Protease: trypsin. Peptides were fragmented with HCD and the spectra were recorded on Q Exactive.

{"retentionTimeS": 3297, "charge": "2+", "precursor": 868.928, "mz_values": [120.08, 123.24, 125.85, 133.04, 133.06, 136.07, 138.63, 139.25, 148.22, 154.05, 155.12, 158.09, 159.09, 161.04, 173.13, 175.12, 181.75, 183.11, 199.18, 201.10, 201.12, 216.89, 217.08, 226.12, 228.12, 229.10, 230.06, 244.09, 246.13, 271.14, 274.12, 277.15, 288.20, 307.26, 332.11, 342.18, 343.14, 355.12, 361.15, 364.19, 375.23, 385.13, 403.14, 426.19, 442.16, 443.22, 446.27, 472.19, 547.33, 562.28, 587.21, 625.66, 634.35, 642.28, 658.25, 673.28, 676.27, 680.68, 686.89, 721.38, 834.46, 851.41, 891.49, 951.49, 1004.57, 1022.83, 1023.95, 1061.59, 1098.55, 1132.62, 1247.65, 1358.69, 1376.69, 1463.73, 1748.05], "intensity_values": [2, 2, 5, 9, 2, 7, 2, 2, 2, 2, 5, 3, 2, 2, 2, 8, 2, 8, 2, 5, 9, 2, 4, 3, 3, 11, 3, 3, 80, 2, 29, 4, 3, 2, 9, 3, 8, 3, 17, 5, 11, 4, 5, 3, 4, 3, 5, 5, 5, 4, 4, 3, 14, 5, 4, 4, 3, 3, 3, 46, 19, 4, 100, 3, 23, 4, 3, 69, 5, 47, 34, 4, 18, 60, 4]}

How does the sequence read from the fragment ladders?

Precursor neutral mass is 1735.841 Da (m/z 868.928, charge state 2+).

Reading from the C-terminal end, the y series starts at water plus a proton (19.018):
y1 175.12: +156.10 = R
y2 288.20: +113.08 = L/I
y3 375.23: +87.03 = S
y4 446.27: +71.04 = A
y5 547.33: +101.06 = T
y6 634.35: +87.02 = S
y7 721.38: +87.03 = S
y8 834.46: +113.08 = L/I
y9 891.49: +57.03 = G
y10 1004.57: +113.08 = L/I
y11 1061.59: +57.02 = G
y12 1132.62: +71.03 = A
y13 1247.65: +115.03 = D
y14 1376.69: +129.04 = E
y15 1463.73: +87.04 = S
Beyond the last y ion, up to the whole peptide (MH+): 273.12 = a gap that may be C(+57.02) + L/I, or S + W (this step gives no order)

Series: b; read from: N-terminus; start: a proton (1.007):
b2 274.12: +273.11 = a gap that may be C(+57.02) + L/I, or S + W (this step gives no order)
b3 361.15: +87.03 = S
b? 676.27: +315.12 = a gap that may be E + W (this step gives no order)

Result: [gap 273.11]SEDAGLGLSSTASLR, incomplete where a mass is shown. Each L may be isoleucine.

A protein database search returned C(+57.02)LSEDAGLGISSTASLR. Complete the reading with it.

C(+57.02)L accounts for the 273.11 gap (calc. 273.115).
Its calculated mass is 1735.841 Da, and the precursor gives 1735.841.

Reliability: almost certain
Fragment matches: 175.12 is y1, 288.20 is y2, 375.23 is y3, 446.27 is y4, 547.33 is y5, 634.35 is y6, 721.38 is y7, 834.46 is y8, 891.49 is y9, 1004.57 is y10, 1061.59 is y11, 1132.62 is y12, 1247.65 is y13, 1376.69 is y14, 1463.73 is y15, 274.12 is b2, 361.15 is b3, 676.27 is b6, 158.09 is y1-NH3, 1358.69 is y14-H2O, 343.14 is b3-H2O, 472.19 is b4-H2O, 587.21 is b5-H2O, 658.25 is b6-H2O, 133.04 is a1, 246.13 is a2, 173.13 is internal-LS-CO, 183.11 is internal-LS-H2O, 201.12 is internal-LS, 217.08 is internal-SE, 244.09 is internal-DAG, 332.11 is internal-SED, 403.14 is internal-SEDA